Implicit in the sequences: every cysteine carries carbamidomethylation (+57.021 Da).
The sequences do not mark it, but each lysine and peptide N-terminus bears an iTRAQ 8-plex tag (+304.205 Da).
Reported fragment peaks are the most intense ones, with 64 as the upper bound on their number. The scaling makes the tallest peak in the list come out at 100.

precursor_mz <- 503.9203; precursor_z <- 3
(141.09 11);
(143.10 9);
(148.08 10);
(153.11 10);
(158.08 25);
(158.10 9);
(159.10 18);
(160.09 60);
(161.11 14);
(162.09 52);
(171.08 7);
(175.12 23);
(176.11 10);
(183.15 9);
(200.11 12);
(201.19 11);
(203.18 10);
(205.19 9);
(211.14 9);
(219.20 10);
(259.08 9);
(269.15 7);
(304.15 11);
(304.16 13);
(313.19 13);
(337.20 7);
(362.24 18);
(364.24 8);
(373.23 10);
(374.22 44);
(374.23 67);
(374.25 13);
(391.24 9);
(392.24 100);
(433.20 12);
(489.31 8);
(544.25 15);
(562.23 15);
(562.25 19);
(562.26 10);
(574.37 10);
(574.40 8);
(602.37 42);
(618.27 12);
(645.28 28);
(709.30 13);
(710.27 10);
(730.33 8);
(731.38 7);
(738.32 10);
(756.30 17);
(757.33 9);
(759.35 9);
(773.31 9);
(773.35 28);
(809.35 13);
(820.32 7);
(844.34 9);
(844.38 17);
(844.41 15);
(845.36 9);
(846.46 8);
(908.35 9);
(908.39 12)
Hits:
1. SPLAQM[Oxidation]EEER (0.99)
Precursor error: -3.8 ppm; Cleavages seen: 7 of 9; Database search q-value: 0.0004; From protein: Septin (SEPTIN7, A0ABI7WMC4); Neutral mass: 1508.739 Da; Stretches of unproven order: P2-L3, A4-Q5
What each peak is:
mz,ion
392.24,b1
602.37,b3
773.35,y6-CH4SO
175.12,y1
562.25,y4
844.38,y7-CH4SO
544.25,y4-H2O
304.16,y2
313.19,int(LAQ)
709.30,y5
433.20,y3
908.39,y7
574.40,a3
820.32,y6-NH3

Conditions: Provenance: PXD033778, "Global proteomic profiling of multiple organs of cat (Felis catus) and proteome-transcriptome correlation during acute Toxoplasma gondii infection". The material is from Felis catus. Sample conditions: time: 7 days post-infection. The digestion used trypsin. Instrument for these spectra: TripleTOF 5600.